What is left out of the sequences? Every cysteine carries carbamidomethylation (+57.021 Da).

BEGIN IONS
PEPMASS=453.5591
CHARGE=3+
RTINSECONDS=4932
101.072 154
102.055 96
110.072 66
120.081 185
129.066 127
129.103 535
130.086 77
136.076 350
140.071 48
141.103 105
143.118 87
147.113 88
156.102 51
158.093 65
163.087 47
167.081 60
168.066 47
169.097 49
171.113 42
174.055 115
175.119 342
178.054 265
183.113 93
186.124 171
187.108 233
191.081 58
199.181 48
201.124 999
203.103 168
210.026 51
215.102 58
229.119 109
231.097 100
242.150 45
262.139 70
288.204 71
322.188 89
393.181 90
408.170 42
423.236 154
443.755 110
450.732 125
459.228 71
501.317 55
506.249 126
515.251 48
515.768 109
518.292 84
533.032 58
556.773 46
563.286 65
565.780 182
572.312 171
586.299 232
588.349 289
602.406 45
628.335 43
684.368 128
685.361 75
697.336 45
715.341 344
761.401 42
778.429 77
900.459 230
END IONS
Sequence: DLTEGKEYTFR (prob. 0.99)
Formula: C60H91N15O21
Intensity explained: 50%
Cleavages seen: 8 of 10
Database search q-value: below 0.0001
Source protein: Titin (TTN, Q8WZ42)
Species: Homo sapiens
Neutral mass: 1357.655 Da
Order not fixed by the main ion series: D1-L2, G5-K6
Interpreted peaks:
mz,ion
102.055,immonium E
120.081,immonium F
136.076,immonium Y
158.093,y1-NH3
175.119,y1
186.124,internal GK
201.124,a2
203.103,internal TE-CO
229.119,b2
231.097,internal TE
322.188,y2
423.236,y3
450.732,y7^2
506.249,y8-H2O^2
515.251,y8^2
556.773,y9-H2O^2
565.780,y9^2
586.299,y4
697.336,y5-H2O
715.341,y5
900.459,y7

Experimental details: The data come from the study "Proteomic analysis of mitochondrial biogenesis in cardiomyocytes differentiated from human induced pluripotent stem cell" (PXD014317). Organisms in this study: Homo sapiens and Mus musculus. Recorded for this sample: material: iPSC-derived cardiomyocytes; time: day 39 of differentiation; extract: mitochondria-enriched protein extract. Enzyme used for proteolysis: trypsin. Run on Q Exactive.